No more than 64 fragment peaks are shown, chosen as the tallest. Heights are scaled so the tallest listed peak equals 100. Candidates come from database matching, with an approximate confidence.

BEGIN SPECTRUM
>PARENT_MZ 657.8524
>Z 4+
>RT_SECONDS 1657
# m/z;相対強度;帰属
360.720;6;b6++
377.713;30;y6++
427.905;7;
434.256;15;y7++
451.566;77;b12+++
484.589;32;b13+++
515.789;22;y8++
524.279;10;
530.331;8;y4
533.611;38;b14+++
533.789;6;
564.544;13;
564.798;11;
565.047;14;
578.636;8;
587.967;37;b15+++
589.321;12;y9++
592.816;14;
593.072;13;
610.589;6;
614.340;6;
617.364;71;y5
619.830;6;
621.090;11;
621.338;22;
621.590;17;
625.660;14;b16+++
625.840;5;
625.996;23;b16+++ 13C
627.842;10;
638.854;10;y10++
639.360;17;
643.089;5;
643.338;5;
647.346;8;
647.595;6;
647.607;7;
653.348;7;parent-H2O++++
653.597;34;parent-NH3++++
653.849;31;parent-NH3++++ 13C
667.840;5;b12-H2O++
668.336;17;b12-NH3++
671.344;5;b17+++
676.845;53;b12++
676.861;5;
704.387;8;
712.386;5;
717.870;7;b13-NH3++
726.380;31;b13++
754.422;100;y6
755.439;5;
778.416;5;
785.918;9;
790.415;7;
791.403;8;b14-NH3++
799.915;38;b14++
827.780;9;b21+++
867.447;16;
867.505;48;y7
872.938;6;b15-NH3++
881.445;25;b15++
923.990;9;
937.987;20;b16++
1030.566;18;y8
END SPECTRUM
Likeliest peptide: RRPPGREAYPGDVFYLHSRLLE - 90%
Molecular formula: C119H182N36O32
Calculated mass: 2627.3721 Da
Mass error: +3.2 ppm
Cleavages seen: 9 of 21
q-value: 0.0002
Organism: Mus musculus
Precursor neutral mass: 2627.380 Da

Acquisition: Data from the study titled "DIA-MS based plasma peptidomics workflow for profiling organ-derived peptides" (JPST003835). Source species: Mus musculus. Conditions of this sample: material: kidney; extract: endogenous peptide extract. Take into account that no protease digestion was applied to these peptides. Measurements were performed with timsTOF HT as the instrument.